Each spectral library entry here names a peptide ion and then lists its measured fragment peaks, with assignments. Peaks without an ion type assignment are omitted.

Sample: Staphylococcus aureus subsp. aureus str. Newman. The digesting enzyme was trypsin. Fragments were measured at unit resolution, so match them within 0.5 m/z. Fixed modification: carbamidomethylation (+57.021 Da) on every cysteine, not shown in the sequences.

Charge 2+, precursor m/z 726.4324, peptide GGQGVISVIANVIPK
	mz[244.20]=332 [y_2+]
	mz[357.29]=324 [y_3+]
	mz[371.31]=89 [a_5+]
	mz[382.31]=152 [b_5-NH3+]
	mz[399.32]=228 [b_5+]
	mz[456.38]=77 [y_4+]
	mz[495.44]=97 [b_6-NH3+]
	mz[512.39]=112 [b_6+]
	mz[570.40]=475 [y_5+]
	mz[571.47]=120 [y_5+ 13C]
	mz[581.49]=132 [b_7-H2O+]
	mz[641.62]=520 [y_6+]
	mz[680.52]=376 [b_8-H2O+]
	mz[698.47]=344 [b_8+]
	mz[754.61]=850 [y_7+]
	mz[755.59]=342 [y_7+ 13C]
	mz[853.71]=352 [y_8+]
	mz[854.75]=186 [y_8+ 13C]
	mz[864.58]=209 [b_10-H2O+]
	mz[940.77]=810 [y_9+]
	mz[941.75]=555 [y_9+ 13C]
	mz[1053.82]=780 [y_10+]
	mz[1054.76]=542 [y_10+ 13C]
	mz[1077.73]=67 [b_12-H2O+]
	mz[1078.71]=181 [b_12-NH3+]
	mz[1095.77]=561 [b_12+]
	mz[1096.75]=290 [b_12+ 13C]
	mz[1191.93]=150 [y_12-H2O+ or b_13-NH3+]
	mz[1208.78]=1000 [b_13+]
	mz[1209.90]=789 [y_12+]
	mz[1211.03]=75 [y_12+ 13C]
	mz[1305.82]=28 [b_14+]
Probability correct: 99%

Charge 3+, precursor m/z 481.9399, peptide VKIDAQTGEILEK
	mz[316.14]=214 [y_5++]
	mz[328.23]=208 [b_6++]
	mz[378.99]=198 [b_7++]
	mz[599.89]=942 [y_11-H2O++]
	mz[608.63]=1000 [y_11++]
	mz[614.43]=638 [y_5-NH3+]
	mz[688.52]=460 [y_6+]
	mz[789.61]=175 [y_7+]
Probability correct: 98%